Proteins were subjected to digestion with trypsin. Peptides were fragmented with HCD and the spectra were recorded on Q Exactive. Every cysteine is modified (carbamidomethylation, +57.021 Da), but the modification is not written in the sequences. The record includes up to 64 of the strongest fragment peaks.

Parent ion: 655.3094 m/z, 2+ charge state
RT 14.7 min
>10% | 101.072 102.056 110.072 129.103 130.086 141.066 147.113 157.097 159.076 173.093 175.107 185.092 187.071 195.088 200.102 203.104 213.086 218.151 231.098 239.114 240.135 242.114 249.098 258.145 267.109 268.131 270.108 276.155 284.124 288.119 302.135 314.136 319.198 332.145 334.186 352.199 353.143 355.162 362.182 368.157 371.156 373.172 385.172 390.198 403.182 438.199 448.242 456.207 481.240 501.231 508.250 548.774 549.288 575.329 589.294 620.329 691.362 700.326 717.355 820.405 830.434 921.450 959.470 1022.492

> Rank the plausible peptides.
DATTTEAATETAK (confidence 99%)

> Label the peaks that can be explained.
102.056 (imm(E)); 129.103 (y1-H2O); 130.086 (y1-NH3); 147.113 (y1); 159.076 (a2); 187.071 (b2); 218.151 (y2); 270.108 (b3-H2O); 284.124 (int TEA-H2O); 288.119 (b3); 302.135 (int TEA); 314.136 (int TTE-H2O); 319.198 (y3); 332.145 (int TTE); 371.156 (b4-H2O); 373.172 (int TEAA); 403.182 (int TTEA); 448.242 (y4); 549.288 (y5); 620.329 (y6); 691.362 (y7); 820.405 (y8); 921.450 (y9); 1022.492 (y10)
Likely interfering peptide: ITHEIQAQNEK (2+, m/z 655.84): 276.155 (y2); 352.199 (b3); 390.198 (y3); 481.240 (b4); 589.294 (y5); 717.355 (y6); 830.434 (y7)